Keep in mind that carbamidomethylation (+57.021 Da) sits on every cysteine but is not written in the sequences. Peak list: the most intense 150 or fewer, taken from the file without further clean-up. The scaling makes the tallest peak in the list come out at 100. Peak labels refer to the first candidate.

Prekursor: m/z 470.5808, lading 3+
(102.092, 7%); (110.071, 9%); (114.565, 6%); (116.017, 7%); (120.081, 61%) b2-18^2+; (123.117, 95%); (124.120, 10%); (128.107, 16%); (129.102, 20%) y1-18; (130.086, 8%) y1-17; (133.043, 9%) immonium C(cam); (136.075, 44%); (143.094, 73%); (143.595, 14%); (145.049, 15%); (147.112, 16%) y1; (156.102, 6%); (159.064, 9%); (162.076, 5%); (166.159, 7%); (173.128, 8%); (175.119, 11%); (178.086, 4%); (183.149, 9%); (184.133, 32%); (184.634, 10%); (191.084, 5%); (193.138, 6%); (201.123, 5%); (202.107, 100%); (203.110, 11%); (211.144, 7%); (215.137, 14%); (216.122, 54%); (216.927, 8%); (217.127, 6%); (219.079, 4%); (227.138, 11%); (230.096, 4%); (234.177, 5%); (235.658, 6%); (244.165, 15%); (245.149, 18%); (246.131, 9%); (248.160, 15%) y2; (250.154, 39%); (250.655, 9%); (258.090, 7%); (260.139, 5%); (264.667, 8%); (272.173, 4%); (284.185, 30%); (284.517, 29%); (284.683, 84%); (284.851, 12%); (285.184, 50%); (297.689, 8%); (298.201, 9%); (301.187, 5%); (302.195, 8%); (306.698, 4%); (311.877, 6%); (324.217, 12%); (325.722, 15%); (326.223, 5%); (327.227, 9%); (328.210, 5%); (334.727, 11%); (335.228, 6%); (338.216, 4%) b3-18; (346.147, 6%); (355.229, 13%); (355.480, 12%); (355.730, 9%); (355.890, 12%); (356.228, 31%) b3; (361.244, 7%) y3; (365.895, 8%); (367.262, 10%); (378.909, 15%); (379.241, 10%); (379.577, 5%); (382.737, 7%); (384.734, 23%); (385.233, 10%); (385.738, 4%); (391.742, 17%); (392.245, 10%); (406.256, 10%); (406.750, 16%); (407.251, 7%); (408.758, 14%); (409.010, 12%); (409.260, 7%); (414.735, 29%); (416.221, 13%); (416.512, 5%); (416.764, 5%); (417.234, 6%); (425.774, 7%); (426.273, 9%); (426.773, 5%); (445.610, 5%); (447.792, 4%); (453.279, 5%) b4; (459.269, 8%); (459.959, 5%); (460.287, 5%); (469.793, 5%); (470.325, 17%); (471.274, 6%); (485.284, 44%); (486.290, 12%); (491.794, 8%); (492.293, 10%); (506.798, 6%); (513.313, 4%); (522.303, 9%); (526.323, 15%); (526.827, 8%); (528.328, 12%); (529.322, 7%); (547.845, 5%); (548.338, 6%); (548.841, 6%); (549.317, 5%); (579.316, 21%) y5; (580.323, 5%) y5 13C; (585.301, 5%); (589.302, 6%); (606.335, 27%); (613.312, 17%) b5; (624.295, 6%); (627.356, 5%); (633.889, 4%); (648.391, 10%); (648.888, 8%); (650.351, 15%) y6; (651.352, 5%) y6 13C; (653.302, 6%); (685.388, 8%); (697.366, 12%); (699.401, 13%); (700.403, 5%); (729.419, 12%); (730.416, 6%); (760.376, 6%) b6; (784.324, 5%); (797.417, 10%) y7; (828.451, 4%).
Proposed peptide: KQVPCFASMLTK
Match confidence: 0.90
Molecular formula: C62H104N16O17S2
Theoretical neutral mass: 1408.7207 Da
Precursor error: -0.1 ppm
Cleavages seen: 8 of 11
Protein match: Caspase-6 (Casp6, O08738)
Measured neutral mass: 1408.721 Da
Order not fixed by the main ion series: K1-V3, S8-M9

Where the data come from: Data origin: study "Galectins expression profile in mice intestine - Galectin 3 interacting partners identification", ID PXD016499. Source species: Mus musculus. Sample details: strain: C57BL/6; material: jejunum enterocytes. The protease used was trypsin. MS/MS fragmentation: HCD.